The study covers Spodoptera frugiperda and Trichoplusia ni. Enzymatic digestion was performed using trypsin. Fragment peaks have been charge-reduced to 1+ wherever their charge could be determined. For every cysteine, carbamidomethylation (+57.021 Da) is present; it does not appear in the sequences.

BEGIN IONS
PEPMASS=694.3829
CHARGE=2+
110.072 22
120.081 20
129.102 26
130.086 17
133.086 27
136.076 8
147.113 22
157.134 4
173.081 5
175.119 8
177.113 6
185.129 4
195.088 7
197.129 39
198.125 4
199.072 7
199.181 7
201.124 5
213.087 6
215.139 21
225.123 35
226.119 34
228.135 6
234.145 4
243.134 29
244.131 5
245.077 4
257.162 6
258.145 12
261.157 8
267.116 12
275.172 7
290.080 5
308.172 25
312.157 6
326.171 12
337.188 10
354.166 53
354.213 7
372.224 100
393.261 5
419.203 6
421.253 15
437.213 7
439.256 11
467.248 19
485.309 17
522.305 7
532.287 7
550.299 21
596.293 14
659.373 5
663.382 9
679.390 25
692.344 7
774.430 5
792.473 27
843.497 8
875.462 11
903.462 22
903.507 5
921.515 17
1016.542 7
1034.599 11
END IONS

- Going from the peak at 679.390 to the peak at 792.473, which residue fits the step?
  For a gap of 113.083, the match is leucine or isoleucine (L/I), with residue mass 113.084.

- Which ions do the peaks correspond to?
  [(147.113, "y1"), (275.172, "y2"), (372.224, "y3"), (485.309, "y4"), (679.390, "y6"), (792.473, "y7"), (921.515, "y8"), (1034.599, "y9"), (225.123, "b2"), (354.166, "b3"), (467.248, "b4"), (596.293, "b5"), (903.462, "b8"), (1016.542, "b9"), (129.102, "y1-18"), (130.086, "y1-17"), (257.162, "y2-18"), (258.145, "y2-17"), (354.213, "y3-18"), (903.507, "y8-18"), (692.344, "b6-17"), (197.129, "a2"), (326.171, "a3"), (439.256, "a4"), (875.462, "a8"), (195.088, "int. GH"), (198.125, "int. PQ-28"), (215.139, "int. LE-28"), (226.119, "int. PQ"), (243.134, "int. LE"), (308.172, "int. LGH"), (421.253, "int. LGHL"), (437.213, "int. ELGH"), (110.072, "imm H")]

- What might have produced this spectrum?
  #1 (pyro)-QLELELGHLPQK, probability 99%

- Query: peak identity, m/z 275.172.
  That peak, m/z 275.172, is y2: the last 2 residues (QK), charge 1+.

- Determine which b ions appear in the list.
  b2, b3, b4, b5, b8 and b9.

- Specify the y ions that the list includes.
  y1, y2, y3, y4, y6, y7, y8 and y9.

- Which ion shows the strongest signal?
  The signal at m/z 372.224 is annotated y3: the last 3 residues (PQK), charge 1+.